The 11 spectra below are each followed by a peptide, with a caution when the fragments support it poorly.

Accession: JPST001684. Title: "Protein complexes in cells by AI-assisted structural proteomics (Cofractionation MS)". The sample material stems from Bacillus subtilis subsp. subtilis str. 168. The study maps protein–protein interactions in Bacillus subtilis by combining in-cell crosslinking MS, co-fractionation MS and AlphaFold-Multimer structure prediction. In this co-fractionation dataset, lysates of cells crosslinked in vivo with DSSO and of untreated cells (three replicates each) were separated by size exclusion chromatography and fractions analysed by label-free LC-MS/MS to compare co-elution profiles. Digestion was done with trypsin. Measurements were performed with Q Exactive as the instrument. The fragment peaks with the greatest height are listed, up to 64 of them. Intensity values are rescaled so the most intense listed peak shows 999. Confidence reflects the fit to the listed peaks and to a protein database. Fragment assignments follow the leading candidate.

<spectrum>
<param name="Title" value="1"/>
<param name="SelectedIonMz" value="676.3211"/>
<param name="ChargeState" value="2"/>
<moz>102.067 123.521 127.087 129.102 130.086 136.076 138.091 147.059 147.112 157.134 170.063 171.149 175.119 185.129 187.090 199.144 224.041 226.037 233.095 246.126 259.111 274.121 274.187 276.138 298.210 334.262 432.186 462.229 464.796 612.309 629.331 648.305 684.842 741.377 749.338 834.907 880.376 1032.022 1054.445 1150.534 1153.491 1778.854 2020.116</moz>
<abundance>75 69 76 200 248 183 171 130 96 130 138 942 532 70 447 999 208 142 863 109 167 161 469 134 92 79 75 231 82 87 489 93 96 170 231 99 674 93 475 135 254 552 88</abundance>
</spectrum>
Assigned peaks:
175.12: y1 +R
462.23: y4 +TGE
648.31: y6 +AD
749.34: y7 +T
880.38: y8 +M
1054.45: y9 +C[+71.0371]
1153.49: y10 +V
199.14: b2 +VV
298.21: b3 +V
432.19: y8-NH3(2+)
171.15: a2
233.10: internal MT
246.13: internal VC[+71.0371]-CO
274.12: internal VC[+71.0371]
Proposed peptide: VVVC[+71.0371]MTADTGER, probability 90%

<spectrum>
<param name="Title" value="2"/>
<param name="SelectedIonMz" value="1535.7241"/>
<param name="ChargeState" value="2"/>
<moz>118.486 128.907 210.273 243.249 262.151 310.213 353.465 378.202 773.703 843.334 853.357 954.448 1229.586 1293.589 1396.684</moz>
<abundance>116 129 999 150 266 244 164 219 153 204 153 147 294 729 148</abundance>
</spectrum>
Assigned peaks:
262.15: y2 +SR
853.36: y7
1293.59: y11
310.21: b3-H2O
378.20: internal LTY
Proposed peptide: LLTYLTTEPSVNDSQDPEITSIEM[Oxidation]DSR, probability 60% / none of these, probability 40%

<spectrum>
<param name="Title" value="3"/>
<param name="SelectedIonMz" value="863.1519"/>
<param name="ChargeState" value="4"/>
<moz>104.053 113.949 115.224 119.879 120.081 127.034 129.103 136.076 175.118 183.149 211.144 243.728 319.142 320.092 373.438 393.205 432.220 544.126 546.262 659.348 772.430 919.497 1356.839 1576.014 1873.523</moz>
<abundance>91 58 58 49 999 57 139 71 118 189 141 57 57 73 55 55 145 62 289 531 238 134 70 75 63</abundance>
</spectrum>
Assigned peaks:
175.12: y1 +R
432.22: y4 +GAE
546.26: y5 +N
659.35: y6 +I
772.43: y7 +I
919.50: y8 +F
183.15: internal PI-CO
211.14: internal PI
320.09: internal M[Oxidation]GD
104.05: imm M
120.08: imm F
Proposed peptide: ETGEVKDQDVFM[Oxidation]GDFPIMTDTGTFIINGAER, probability 30% / ETGEVKDQDVFMGDFPIM[Oxidation]TDTGTFIINGAER, probability 30% / none of these, probability 40%
Localization is not certain.

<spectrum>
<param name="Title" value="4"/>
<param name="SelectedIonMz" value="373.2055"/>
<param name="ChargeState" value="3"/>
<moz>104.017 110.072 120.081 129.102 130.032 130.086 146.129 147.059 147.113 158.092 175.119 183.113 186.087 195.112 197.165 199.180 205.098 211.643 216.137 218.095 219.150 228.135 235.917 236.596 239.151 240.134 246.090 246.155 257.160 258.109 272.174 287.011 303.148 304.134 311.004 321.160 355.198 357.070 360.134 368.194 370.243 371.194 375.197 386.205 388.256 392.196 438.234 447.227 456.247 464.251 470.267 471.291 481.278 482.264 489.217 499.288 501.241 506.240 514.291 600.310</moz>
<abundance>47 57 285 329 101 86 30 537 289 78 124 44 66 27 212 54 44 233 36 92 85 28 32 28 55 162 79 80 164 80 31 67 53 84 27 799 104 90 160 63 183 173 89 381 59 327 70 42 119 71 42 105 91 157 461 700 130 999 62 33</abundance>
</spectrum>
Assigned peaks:
147.11: y1 +K
321.16: y2 +C[+71.0371]
392.20: y3 +A
506.24: y4 +N
257.16: b2 +KQ
386.21: b3 +E
499.29: b4 +L
129.10: y1-H2O
130.09: y1-NH3
303.15: y2-H2O
304.13: y2-NH3
489.22: y4-NH3
239.15: b2-H2O
240.13: b2-NH3
120.08: b2-H2O(2+)
368.19: b3-H2O
481.28: b4-H2O
482.26: b4-NH3
355.20: b6-NH3(2+)
471.29: a4
158.09: internal NA-CO
186.09: internal NA
218.10: internal AC[+71.0371]-CO
228.14: internal IN
246.09: internal AC[+71.0371]
258.11: internal QE
360.13: internal NAC[+71.0371]
371.19: internal QEL
Proposed peptide: KQELINAC[+71.0371]K, probability 90%

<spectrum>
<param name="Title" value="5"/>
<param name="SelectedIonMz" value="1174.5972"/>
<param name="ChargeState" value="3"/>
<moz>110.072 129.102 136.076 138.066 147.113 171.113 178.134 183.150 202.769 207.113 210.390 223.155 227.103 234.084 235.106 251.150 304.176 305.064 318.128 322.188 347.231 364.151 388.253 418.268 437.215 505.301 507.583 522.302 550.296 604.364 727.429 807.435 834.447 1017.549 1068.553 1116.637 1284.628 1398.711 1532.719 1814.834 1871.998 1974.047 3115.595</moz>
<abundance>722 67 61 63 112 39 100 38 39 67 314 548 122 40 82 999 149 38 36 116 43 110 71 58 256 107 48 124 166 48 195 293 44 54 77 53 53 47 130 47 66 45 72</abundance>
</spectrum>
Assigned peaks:
147.11: y1 +K
347.23: y3 +SL
418.27: y4 +A
505.30: y5 +S
604.36: y6 +V
834.45: y8 +TE
1068.55: y10 +AY
1284.63: y12 +TD
251.15: b2 +HL
322.19: b3 +A
437.22: b4 +D
550.30: b5 +I
807.44: b8 +SGL
1116.64: b11 +PLV
129.10: y1-H2O
304.18: b3-H2O
223.16: a2
522.30: a5
171.11: internal GL
207.11: internal AY-CO
235.11: internal AY
110.07: imm H
136.08: imm Y
Proposed peptide: HLADISGLPLVGADHLVDATQNTDAYTEVSASLK, probability 90%
Modified residues: none
Calculated monoisotopic mass: 3520.7686 Da
Share of listed intensity explained: 72%

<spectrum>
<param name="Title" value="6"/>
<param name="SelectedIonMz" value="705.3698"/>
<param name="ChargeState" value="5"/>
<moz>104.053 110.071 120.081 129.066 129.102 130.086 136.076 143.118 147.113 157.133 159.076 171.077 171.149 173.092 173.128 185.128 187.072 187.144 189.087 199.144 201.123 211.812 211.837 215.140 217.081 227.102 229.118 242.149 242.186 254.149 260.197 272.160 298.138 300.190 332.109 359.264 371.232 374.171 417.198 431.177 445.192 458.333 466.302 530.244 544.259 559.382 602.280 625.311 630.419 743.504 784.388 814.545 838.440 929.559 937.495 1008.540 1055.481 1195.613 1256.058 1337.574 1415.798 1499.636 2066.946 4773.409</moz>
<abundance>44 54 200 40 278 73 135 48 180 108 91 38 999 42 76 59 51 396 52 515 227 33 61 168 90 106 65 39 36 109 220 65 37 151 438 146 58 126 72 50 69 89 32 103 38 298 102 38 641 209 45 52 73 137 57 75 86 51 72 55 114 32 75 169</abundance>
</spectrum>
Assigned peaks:
147.11: y1 +K
260.20: y2 +L
359.26: y3 +V
458.33: y4 +V
559.38: y5 +T
630.42: y6 +A
743.50: y7 +L
814.55: y8 +A
929.56: y9 +D
1415.80: y13
199.14: b2 +VV
300.19: b3 +T
530.24: b5 +DD
129.10: y1-H2O
130.09: y1-NH3
242.19: y2-H2O
625.31: b6-H2O
171.15: a2
129.07: internal GA
157.13: internal AL-CO
159.08: internal AS
173.09: internal AT
173.13: internal VT-CO
185.13: internal AL
187.07: internal DA
189.09: internal TD-CO
201.12: internal VT
217.08: internal TD
227.10: internal PE
229.12: internal DI
242.15: internal IGA
254.15: internal ATV-H2O
272.16: internal ATV
332.11: internal TDD
374.17: internal PEF
431.18: internal VTDD
445.19: internal TDDI
602.28: internal PEFID
104.05: imm M
120.08: imm F
136.08: imm Y
Proposed peptide: VVTDDIGASYYRPEMPNAKPEFIDALATVVLK, probability 90%
Modified residues: none
Calculated monoisotopic mass: 3521.8116 Da
Share of listed intensity explained: 79%

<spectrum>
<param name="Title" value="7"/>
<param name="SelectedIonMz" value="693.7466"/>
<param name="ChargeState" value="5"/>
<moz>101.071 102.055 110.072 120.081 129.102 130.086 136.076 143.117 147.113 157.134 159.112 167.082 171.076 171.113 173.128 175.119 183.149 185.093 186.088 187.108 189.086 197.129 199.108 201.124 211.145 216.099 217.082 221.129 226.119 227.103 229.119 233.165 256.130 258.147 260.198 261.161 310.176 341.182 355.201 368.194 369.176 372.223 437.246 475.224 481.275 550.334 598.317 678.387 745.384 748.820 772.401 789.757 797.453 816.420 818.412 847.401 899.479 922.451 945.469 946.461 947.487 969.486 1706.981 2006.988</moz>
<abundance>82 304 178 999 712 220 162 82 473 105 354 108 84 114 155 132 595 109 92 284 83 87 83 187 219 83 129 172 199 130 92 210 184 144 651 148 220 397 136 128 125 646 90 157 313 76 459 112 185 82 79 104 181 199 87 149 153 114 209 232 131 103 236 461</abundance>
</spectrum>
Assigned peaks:
147.11: y1 +K
372.22: y3 +PQ
598.32: y5 +PE
745.38: y6 +F
816.42: y7 +A
945.47: y8 +E
261.16: b2 +IF
2006.99: b18
129.10: y1-H2O
130.09: y1-NH3
258.15: y2-NH3
355.20: y3-NH3
233.17: a2
256.13: internal APS
101.07: imm Q
102.06: imm E
110.07: imm H
120.08: imm F
Proposed peptide: IFAELLHEGTQFHPSLDAPSETVEAFPEPQK, probability 90%
Modified residues: none
Calculated monoisotopic mass: 3463.6936 Da
Share of listed intensity explained: 43%

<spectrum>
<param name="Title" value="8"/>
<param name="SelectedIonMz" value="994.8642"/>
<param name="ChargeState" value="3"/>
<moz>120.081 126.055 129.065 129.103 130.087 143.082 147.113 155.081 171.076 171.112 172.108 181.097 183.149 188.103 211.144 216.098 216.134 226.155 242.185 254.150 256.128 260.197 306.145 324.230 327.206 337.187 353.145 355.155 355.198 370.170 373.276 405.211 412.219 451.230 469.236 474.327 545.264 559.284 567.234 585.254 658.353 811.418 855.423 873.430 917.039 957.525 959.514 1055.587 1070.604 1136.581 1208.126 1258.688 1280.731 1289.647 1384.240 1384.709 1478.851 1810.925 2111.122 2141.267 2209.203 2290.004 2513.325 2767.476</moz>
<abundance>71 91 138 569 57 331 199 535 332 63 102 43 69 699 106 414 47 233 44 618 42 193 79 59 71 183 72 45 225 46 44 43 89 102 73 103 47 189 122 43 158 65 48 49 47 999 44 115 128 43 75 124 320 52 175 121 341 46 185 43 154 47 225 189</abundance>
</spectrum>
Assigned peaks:
147.11: y1 +K
260.20: y2 +L
373.28: y3 +I
474.33: y4 +T
957.53: y9
1070.60: y10 +L
1280.73: y12 +PL
1478.85: y14 +PT
1055.59: y22(2+)
2209.20: y23 +V
2767.48: y29
1384.24: y29(2+)
216.10: b2 +NT
370.17: b4 +PG
469.24: b5 +V
873.43: b9
129.10: y1-H2O
130.09: y1-NH3
242.19: y2-H2O
353.15: b4-NH3
451.23: b5-H2O
855.42: b9-H2O
188.10: a2
129.07: internal AG
155.08: internal PG
183.15: internal PL-CO
211.14: internal PL
216.13: internal SK
226.16: internal KP
254.15: internal PGV
256.13: internal TPG
306.15: internal TGF
355.20: internal TPGV
405.21: internal VTGF
412.22: internal PGVTG
559.28: internal PGVTGF
585.25: internal PGEAET
120.08: imm F
Proposed peptide: NTPGVTGFVGSAGSGSKPTPLLPGEAETILK, probability 90%
Modified residues: none
Calculated monoisotopic mass: 2981.5710 Da
Share of listed intensity explained: 73%

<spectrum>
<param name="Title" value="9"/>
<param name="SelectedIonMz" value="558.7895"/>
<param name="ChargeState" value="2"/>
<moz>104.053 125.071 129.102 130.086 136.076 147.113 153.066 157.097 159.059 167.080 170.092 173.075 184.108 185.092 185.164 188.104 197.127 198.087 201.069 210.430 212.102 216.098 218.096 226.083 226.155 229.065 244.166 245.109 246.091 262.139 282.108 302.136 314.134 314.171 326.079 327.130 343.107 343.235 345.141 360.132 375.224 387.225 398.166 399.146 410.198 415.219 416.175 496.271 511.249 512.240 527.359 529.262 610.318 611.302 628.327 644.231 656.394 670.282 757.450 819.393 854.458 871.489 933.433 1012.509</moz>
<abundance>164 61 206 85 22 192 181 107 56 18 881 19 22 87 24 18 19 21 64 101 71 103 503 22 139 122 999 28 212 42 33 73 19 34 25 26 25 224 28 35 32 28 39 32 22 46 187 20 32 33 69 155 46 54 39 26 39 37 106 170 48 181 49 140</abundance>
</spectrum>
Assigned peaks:
147.11: y1 +K
244.17: y2 +P
343.24: y3 +V
527.36: y5 +AI
656.39: y6 +E
757.45: y7 +T
871.49: y8 +N
246.09: b2 +NM
360.13: b3 +N
129.10: y1-H2O
130.09: y1-NH3
226.16: y2-H2O
854.46: y8-NH3
229.07: b2-NH3
343.11: b3-NH3
644.23: b6-NH3
218.10: a2
188.10: internal NT-CO
197.13: internal VP
198.09: internal NT-H2O
216.10: internal NT
302.14: internal TEA
314.17: internal EAI
327.13: internal NTE-H2O
345.14: internal NTE
415.22: internal TEAI
416.18: internal NTEA
104.05: imm M
Proposed peptide: NMNTEAIVPK, probability 99%
Modified residues: none
Calculated monoisotopic mass: 1115.5645 Da
Share of listed intensity explained: 58%

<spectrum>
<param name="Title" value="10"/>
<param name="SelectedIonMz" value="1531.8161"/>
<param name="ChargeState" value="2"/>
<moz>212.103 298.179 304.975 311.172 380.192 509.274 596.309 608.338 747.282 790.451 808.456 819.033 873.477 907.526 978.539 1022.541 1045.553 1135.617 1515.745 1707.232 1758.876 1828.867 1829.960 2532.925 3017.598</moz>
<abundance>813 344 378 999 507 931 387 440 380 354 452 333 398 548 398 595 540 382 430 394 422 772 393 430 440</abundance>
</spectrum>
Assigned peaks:
873.48: y8
1045.55: y10 +TA
1515.75: y14
298.18: b3 +VPT
509.27: b5 +PN
608.34: b6 +V
808.46: b8 +SL
907.53: b9 +V
1022.54: b10 +D
1135.62: b11 +L
790.45: b8-H2O
212.10: internal PN
311.17: internal PNV
Proposed peptide: VPTPNVSLVDLVAELNQEVTAEEVNAALK, probability 90%
Modified residues: none
Calculated monoisotopic mass: 3061.6183 Da
Share of listed intensity explained: 58%

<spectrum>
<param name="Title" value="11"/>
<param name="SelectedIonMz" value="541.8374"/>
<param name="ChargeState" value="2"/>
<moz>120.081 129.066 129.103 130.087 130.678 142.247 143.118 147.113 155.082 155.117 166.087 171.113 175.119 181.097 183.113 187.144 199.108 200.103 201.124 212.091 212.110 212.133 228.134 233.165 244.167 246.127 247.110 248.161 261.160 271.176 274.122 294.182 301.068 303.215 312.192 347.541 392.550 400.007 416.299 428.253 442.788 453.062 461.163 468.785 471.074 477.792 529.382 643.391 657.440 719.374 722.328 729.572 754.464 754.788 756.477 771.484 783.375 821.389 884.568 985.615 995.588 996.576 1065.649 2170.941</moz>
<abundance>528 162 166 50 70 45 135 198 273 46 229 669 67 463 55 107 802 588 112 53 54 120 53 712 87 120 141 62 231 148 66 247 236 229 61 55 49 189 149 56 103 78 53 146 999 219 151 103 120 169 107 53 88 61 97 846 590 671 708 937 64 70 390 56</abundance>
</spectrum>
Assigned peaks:
147.11: y1 +K
303.22: y2 +R
416.30: y3 +I
529.38: y4 +L
657.44: y5 +Q
771.48: y6 +N
884.57: y7 +I
442.79: y7(2+)
985.62: y8 +T
199.11: b2 +PT
312.19: b3 +I
468.79: b8(2+)
129.10: y1-H2O
130.09: y1-NH3
754.46: y6-NH3
181.10: b2-H2O
294.18: b3-H2O
171.11: a2
228.13: internal IN
Proposed peptide: PTINQLIRK, probability 99%
Modified residues: none
Calculated monoisotopic mass: 1081.6608 Da
Share of listed intensity explained: 42%